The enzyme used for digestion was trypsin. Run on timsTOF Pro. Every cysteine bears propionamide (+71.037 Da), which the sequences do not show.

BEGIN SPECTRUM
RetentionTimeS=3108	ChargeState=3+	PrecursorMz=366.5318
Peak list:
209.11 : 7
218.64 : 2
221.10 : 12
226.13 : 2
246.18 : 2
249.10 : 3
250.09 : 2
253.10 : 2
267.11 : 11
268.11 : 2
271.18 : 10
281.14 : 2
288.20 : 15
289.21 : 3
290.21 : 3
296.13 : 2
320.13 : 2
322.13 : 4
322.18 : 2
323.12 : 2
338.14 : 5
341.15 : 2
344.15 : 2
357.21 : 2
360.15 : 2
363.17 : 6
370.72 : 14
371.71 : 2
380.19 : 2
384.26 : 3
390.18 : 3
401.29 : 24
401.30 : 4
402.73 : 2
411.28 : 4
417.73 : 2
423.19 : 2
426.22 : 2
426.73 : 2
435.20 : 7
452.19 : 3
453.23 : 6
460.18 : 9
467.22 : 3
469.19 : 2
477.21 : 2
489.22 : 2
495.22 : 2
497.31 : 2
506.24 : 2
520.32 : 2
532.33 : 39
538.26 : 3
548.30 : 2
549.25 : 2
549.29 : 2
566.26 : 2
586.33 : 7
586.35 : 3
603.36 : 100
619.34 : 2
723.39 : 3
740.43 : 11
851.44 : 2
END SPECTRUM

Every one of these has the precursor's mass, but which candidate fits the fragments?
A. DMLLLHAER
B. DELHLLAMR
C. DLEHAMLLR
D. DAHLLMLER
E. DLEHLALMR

Answer: C (DLEHAMLLR). b and y ion matches: 2 for A, 4 for B, 8 for C, 0 for D and 4 for E.

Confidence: 99%
Matched peaks: 209.11 internal HA, 271.18 y2-NH3, 288.20 y2, 320.13 internal EHA-H2O, 338.14 internal EHA, 370.72 y6^2+, 380.19 internal LEH, 384.26 y3-NH3, 401.29 y3, 426.73 y7-NH3^2+, 453.23 b8-H2O^2+, 467.22 a4, 469.19 internal EHAM, 477.21 b4-H2O, 495.22 b4, 532.33 y4, 566.26 b5, 586.33 y5-NH3, 603.36 y5, 723.39 y6-NH3, 740.43 y6